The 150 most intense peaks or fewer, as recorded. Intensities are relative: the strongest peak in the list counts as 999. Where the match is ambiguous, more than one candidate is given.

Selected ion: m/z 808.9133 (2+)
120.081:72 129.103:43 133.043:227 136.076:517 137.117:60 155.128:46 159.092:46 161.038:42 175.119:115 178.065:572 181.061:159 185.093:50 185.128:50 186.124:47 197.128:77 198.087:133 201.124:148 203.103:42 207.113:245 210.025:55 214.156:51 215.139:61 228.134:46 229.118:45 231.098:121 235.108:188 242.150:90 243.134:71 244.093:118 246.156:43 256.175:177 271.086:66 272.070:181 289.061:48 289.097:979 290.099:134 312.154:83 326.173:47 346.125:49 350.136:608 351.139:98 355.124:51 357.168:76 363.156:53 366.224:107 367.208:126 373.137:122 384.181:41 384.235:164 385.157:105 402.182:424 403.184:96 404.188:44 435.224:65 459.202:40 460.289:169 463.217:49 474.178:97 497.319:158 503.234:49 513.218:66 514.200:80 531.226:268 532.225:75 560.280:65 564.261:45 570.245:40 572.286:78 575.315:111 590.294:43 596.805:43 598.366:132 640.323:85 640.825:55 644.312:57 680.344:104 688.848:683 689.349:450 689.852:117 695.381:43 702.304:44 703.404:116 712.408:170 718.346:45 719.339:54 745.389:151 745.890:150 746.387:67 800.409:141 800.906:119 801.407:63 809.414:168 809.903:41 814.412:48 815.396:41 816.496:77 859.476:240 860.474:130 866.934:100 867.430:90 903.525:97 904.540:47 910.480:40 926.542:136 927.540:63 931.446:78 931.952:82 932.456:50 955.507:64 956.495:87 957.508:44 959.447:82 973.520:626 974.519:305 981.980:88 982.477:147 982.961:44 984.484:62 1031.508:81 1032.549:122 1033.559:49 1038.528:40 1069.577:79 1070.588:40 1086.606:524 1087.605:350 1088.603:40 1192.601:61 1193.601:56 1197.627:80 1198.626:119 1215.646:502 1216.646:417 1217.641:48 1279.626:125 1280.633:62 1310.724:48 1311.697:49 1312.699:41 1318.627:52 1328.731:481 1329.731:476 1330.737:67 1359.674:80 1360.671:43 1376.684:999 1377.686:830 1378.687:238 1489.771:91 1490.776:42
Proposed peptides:
1. C[Carbamidomethyl]QLEINFNTLQTK[Label:13C(6)15N(2)] [0.99]
PTMs: carbamidomethylation on C1 and a heavy SILAC label on K13
Backbone bonds with an ion: 11 of 12
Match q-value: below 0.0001
Measured neutral mass: 1615.812 Da
Order not fixed by the main ion series: C1-Q2
Peak annotations: y1+ +K[Label:13C(6)15N(2)] = 155.128, y2+ +T = 256.175, y3+ +Q = 384.235, y4+ +L = 497.319, y5+ +T = 598.366, y6+ +N = 712.408, y7+ +F = 859.476, y8+ +N = 973.520, y9+ +I = 1086.606, y10+ +E = 1215.646, y11+ +L = 1328.731, b2+ +C[Carbamidomethyl]Q = 289.097, b3+ +L = 402.182, b4+ +E = 531.226, b5+ +I = 644.312, y1-H2O+ = 137.117, y3-H2O+ = 366.224, y3-NH3+ = 367.208, y6-NH3+ = 695.381, y8-H2O+ = 955.507, y8-NH3+ = 956.495, y9-NH3+ = 1069.577, y10-H2O+ = 1197.627, y10-NH3+ = 1198.626, y11-H2O+ = 1310.724, y11-NH3+ = 1311.697, b2-H2O+ = 271.086, b2-NH3+ = 272.070, b3-NH3+ = 385.157, b4-H2O+ = 513.218, b4-NH3+ = 514.200, a1+ = 133.043, prec-NH3++ = 800.409, int TL-H2O = 197.128, int QL-CO = 214.156, int TL = 215.139, int IN = 228.134, int QL = 242.150, int LE = 243.134, imm. F = 120.081, b2+ isotope = 290.099, b3+ isotope = 403.184, b3+ 2nd isotope = 404.188, b4+ isotope = 532.225, prec-NH3++ isotope = 800.906, prec-NH3++ 2nd isotope = 801.407, y7+ isotope = 860.474, y8+ isotope = 974.519, y9-NH3+ isotope = 1070.588, y9+ isotope = 1087.605, y9+ 2nd isotope = 1088.603, y10+ isotope = 1216.646, y10+ 2nd isotope = 1217.641, y11-NH3+ isotope = 1312.699, y11+ isotope = 1329.731, y11+ 2nd isotope = 1330.737

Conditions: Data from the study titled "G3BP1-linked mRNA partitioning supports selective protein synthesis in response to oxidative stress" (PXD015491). Organism of origin: Homo sapiens. Conditions of this sample: strain: PC-3; material: cells; extract: streptavidin pull-down of APEX-biotinylated proteins; silac mix: light empty-vector APEX control and heavy APEX-G3BP1. The digesting enzyme was trypsin. The fragmentation method was HCD, and the measurements were made on Orbitrap Fusion Lumos.